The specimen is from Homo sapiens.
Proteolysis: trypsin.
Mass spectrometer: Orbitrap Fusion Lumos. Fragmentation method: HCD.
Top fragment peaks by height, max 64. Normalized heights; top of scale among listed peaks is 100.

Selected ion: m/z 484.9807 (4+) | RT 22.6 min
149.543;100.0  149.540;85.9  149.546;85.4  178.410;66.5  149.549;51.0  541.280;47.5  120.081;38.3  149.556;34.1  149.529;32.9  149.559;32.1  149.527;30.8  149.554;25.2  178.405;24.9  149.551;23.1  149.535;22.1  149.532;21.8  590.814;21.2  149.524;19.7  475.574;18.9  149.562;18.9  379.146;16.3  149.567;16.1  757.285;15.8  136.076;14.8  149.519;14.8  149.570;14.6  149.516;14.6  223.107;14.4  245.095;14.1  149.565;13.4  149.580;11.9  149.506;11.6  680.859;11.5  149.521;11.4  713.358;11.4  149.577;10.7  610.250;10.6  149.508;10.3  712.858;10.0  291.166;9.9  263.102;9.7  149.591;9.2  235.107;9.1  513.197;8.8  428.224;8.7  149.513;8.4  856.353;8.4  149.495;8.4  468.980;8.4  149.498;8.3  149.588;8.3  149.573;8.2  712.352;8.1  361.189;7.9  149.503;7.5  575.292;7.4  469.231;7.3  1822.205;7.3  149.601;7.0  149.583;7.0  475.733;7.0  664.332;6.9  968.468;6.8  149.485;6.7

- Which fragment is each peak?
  [(291.17, "y3 +SGK"), (428.22, "y4 +H"), (575.29, "y5 +F"), (712.35, "y6 +H"), (968.47, "y9 +GAQ"), (541.28, "y10++ +L"), (361.19, "y10+++"), (590.81, "y11++ +V"), (664.33, "y12++ +M[+15.9949]"), (712.86, "y13++ +P"), (475.57, "y13+++"), (263.10, "b2 +FD"), (513.20, "b4 +SY"), (610.25, "b5 +P"), (757.29, "b6 +M[+15.9949]"), (856.35, "b7 +V"), (475.73, "y9-H2O++"), (680.86, "y13-CH4SO++"), (245.10, "b2-H2O"), (235.11, "a2"), (468.98, "prec-CH4SO++++"), (120.08, "immonium F"), (136.08, "immonium Y"), (469.23, "prec-CH4SO++++ M+1"), (713.36, "y13++ M+1")]

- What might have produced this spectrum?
  FDSYPM[+15.9949]VLGAQHFHSGK
Confidence: confident
Alternative assignments: nothing close